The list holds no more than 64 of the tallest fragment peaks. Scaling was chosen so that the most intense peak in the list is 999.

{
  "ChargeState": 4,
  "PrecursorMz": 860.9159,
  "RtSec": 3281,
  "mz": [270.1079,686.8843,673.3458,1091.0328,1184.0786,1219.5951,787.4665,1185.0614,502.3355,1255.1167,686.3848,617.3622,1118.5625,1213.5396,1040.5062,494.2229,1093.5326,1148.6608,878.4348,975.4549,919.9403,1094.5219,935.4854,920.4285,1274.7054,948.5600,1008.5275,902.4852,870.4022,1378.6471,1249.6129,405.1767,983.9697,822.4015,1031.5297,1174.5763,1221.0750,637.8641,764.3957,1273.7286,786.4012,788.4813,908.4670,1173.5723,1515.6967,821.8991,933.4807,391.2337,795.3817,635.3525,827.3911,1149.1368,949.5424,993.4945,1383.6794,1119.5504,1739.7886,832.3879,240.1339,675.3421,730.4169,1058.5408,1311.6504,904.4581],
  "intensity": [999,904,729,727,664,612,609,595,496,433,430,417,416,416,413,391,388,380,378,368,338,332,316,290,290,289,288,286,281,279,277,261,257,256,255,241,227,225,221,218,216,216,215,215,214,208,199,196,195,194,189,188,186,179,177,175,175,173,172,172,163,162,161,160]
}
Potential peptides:
  ELGPDYGSLAAWTLQVSHHEMSEDGIDTLLR | 0.99
PTMs: none; Molecular formula: C150H230N40O51S; Theoretical neutral mass: 3439.6354 Da; Intensity explained: 45%; Backbone bonds with an ion: 19 of 30; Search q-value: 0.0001; From protein: Thioredoxin domain-containing protein (TGGT1_269950, S7V464); Residues: 191-221; Taxon: Toxoplasma gondii; Precursor neutral mass: 3439.634 Da
Peak identities: 502.3355: y4, 617.3622: y5, 787.4665: y7, 902.4852: y8, 1031.5297: y9, 1118.5625: y10, 1249.6129: y11, 1378.6471: y12, 1515.6967: y13, 1739.7886: y15, 870.4022: y15^2, 919.9403: y16^2, 983.9697: y17^2, 1040.5062: y18^2, 1091.0328: y19^2, 1184.0786: y20^2, 1219.5951: y21^2, 1255.1167: y22^2, 1311.6504: y23^2, 1383.6794: y25^2, 975.4549: y17-17^2, 494.2229: b5-18, 270.1079: int. GPD

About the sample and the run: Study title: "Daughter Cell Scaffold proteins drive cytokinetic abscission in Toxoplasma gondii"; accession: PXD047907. Derived from Toxoplasma gondii GT1. The protease here was trypsin. Mass spectrometer used: Q Exactive.